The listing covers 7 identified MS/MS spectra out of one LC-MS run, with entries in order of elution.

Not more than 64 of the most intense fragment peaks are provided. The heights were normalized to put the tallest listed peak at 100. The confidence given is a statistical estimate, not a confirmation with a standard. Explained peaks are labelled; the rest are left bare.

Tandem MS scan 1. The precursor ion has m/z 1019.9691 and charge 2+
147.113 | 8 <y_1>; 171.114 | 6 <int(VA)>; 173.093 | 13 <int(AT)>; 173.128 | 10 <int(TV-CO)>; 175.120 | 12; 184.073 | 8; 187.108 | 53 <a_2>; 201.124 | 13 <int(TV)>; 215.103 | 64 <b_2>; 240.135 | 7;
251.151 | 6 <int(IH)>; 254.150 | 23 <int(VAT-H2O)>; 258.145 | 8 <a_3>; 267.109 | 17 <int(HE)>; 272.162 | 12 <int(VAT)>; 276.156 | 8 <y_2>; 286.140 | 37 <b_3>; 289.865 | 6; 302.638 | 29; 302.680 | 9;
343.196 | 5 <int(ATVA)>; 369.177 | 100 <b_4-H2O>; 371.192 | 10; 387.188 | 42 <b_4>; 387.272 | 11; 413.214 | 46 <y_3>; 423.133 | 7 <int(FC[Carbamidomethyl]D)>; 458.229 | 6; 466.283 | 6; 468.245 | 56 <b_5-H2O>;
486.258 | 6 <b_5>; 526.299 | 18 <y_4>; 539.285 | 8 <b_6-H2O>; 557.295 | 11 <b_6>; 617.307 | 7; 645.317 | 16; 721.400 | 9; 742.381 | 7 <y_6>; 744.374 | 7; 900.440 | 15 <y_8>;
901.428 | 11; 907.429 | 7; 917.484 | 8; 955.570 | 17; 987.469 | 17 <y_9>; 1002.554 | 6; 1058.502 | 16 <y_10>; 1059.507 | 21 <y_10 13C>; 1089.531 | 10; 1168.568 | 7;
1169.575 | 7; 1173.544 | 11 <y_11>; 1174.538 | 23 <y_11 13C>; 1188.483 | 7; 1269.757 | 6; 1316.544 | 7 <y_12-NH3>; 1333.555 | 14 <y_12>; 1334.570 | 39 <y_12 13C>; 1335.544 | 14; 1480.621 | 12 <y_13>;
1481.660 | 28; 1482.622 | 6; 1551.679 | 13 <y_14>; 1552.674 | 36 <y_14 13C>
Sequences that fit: {"DVATVAFC[Carbamidomethyl]DASGTSEIHEK as its M+2 isotope": "confident, 99%"}

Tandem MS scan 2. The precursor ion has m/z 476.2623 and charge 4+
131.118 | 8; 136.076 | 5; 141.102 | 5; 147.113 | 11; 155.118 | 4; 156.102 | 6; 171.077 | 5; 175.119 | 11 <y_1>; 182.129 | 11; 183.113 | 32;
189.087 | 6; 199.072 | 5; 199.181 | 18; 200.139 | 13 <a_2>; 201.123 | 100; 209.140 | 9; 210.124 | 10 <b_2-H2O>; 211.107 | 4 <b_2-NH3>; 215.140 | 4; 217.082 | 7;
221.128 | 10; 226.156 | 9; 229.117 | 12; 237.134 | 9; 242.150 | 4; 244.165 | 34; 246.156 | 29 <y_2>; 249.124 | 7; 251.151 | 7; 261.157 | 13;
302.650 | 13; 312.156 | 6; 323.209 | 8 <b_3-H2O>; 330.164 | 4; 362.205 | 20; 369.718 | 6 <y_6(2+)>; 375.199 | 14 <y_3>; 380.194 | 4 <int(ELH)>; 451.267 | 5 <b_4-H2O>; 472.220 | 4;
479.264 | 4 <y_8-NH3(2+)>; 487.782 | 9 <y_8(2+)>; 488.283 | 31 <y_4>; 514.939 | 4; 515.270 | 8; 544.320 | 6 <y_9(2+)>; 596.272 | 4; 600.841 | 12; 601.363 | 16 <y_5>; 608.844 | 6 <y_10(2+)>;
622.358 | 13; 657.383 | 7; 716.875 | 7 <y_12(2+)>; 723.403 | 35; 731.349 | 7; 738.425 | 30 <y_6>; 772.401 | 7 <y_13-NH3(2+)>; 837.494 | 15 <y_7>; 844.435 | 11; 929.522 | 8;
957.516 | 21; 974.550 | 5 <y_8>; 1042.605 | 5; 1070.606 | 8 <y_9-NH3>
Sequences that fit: {"QVLQSEELHVHILEAR as its M+1 isotope": "confident, 99%"}

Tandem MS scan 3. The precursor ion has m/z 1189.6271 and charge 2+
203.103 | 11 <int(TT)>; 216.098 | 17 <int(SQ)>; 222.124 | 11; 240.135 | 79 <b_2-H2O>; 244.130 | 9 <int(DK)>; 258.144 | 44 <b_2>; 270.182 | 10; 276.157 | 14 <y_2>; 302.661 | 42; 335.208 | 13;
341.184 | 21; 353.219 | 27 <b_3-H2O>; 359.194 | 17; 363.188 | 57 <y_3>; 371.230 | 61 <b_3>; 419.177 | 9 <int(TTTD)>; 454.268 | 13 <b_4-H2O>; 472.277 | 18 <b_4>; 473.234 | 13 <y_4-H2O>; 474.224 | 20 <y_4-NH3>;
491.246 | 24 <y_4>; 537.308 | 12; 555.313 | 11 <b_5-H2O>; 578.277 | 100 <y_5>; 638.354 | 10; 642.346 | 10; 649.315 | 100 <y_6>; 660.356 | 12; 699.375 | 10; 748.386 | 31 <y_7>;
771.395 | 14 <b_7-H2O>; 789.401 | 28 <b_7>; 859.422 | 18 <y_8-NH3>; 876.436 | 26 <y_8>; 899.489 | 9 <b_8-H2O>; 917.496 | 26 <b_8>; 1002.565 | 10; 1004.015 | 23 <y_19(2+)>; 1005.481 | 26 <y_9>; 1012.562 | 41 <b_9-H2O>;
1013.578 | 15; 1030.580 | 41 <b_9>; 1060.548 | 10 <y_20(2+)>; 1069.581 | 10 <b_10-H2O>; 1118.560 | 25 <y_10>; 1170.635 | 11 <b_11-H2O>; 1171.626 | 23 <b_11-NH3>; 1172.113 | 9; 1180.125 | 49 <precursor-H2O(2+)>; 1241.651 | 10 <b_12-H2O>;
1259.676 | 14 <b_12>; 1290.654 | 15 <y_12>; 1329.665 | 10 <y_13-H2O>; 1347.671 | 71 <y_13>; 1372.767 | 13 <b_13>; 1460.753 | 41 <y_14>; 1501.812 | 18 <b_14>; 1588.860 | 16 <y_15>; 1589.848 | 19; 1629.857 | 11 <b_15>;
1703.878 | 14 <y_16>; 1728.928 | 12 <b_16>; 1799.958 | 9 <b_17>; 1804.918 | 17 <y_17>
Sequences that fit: {"EKITTTDKLGTALEQVASQSEK as its M+1 isotope": "confident, 99%"}

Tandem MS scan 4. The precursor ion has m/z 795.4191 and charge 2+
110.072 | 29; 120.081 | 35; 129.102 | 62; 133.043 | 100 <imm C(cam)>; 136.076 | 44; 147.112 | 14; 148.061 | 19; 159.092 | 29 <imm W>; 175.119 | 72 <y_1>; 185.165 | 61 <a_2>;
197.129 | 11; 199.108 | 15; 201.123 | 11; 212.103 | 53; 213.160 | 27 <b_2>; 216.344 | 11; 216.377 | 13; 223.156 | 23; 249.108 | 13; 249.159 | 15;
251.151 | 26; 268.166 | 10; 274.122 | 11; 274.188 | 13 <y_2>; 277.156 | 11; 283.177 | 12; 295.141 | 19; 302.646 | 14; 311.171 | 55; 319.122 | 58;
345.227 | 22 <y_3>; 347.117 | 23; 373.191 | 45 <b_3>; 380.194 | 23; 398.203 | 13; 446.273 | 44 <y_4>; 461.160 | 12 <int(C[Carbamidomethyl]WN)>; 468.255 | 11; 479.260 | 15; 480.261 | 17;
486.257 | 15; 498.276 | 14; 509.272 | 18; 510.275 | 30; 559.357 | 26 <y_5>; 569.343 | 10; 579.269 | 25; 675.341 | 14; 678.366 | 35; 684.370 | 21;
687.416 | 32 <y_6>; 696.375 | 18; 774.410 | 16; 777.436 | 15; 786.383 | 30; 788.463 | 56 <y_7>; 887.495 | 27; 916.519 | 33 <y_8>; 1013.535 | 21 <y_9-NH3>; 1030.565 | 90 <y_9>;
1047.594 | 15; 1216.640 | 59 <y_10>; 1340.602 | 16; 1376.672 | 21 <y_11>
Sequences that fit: {"VLC[Carbamidomethyl]WNQTQITAVR as its M+1 isotope": "confident, 99%"}

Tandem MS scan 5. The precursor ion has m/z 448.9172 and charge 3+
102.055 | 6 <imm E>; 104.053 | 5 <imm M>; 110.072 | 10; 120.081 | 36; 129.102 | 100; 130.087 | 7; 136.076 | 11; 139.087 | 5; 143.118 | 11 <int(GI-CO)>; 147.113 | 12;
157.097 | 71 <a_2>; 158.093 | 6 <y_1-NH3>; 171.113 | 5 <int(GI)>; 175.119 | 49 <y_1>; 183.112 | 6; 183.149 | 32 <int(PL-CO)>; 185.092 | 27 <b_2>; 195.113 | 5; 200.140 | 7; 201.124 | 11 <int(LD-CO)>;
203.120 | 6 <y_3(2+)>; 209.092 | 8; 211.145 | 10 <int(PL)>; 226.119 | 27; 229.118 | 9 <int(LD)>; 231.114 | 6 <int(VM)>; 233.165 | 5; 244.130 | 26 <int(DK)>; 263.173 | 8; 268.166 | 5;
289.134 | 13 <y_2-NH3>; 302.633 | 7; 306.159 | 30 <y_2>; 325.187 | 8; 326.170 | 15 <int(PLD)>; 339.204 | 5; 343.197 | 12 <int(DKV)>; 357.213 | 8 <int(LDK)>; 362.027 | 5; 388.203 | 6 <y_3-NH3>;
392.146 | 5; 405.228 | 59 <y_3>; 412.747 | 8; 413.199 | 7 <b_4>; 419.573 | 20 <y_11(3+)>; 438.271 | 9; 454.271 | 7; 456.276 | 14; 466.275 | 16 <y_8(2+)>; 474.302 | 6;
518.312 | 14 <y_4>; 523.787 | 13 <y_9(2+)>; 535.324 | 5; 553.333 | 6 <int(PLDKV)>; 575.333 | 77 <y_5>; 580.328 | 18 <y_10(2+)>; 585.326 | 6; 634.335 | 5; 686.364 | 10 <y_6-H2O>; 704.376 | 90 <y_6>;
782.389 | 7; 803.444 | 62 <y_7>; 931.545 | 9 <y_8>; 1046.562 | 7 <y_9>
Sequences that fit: {"SPLDKVEGIVMR as its M+1 isotope": "confident, 99%"}

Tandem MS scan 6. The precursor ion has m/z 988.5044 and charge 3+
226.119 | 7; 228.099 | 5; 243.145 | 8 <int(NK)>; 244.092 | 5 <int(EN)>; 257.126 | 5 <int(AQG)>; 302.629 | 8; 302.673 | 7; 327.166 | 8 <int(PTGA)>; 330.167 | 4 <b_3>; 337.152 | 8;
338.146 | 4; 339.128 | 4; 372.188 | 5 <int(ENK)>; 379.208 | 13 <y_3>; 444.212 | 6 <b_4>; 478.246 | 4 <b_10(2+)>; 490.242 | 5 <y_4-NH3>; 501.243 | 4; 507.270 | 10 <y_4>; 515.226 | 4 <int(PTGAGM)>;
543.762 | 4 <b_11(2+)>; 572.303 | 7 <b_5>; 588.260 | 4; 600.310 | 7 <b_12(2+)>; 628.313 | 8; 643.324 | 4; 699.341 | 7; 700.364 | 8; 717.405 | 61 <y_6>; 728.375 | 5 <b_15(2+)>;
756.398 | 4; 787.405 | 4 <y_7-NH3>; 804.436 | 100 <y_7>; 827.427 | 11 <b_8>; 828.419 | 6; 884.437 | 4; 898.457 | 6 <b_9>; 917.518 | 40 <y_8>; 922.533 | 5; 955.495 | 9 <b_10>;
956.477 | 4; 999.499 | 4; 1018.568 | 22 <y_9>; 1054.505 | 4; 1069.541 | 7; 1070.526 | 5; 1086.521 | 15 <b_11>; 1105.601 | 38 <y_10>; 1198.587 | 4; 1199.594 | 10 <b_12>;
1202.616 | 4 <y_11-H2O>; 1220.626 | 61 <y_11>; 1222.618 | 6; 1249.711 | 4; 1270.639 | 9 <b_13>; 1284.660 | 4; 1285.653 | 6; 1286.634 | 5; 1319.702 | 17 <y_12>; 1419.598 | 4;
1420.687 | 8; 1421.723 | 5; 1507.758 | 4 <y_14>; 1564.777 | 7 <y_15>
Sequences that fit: {"TVENKPTGAGMLAQGSTVDSTISPIQGFR as its M+1 isotope": "confident, 99%"}

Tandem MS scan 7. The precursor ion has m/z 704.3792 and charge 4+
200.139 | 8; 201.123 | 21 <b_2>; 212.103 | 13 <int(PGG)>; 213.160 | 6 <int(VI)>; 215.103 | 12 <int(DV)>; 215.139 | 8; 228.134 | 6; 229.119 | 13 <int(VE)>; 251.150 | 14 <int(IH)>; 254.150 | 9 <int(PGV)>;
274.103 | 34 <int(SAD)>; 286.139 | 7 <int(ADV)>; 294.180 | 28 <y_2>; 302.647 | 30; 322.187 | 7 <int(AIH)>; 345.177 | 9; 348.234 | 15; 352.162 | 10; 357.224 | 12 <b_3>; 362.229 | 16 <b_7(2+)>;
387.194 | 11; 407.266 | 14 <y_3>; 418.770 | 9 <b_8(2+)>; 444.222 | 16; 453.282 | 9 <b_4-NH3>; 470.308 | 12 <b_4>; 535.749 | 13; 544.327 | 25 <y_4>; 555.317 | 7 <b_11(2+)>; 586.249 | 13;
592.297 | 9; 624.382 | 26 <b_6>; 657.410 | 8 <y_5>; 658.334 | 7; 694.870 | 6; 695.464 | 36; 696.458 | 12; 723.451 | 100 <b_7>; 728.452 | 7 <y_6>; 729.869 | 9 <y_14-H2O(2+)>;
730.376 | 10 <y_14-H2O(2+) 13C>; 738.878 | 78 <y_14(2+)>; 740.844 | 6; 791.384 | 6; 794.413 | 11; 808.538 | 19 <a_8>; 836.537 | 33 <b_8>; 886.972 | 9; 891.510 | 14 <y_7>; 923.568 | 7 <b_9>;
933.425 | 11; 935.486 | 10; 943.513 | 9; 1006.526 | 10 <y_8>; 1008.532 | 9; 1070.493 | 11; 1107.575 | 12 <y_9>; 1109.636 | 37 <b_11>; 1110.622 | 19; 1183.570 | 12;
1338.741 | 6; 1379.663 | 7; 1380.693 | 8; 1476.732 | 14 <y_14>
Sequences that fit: {"SLRLPGVISADVEPGGGTTDYAIHIFK as its M+1 isotope": "confident, 99%"}

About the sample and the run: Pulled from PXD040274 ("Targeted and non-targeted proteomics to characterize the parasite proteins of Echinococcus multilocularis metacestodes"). The specimen is from Echinococcus multilocularis. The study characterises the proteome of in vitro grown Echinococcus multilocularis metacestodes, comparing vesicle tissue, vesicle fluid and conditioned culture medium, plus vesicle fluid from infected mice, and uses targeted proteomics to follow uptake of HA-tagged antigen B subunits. Sample conditions: material: metacestode vesicle tissue; method: nanoLC C18, Q Exactive, data-dependent label-free. The digesting enzyme was trypsin. MS2 fragmentation method: HCD.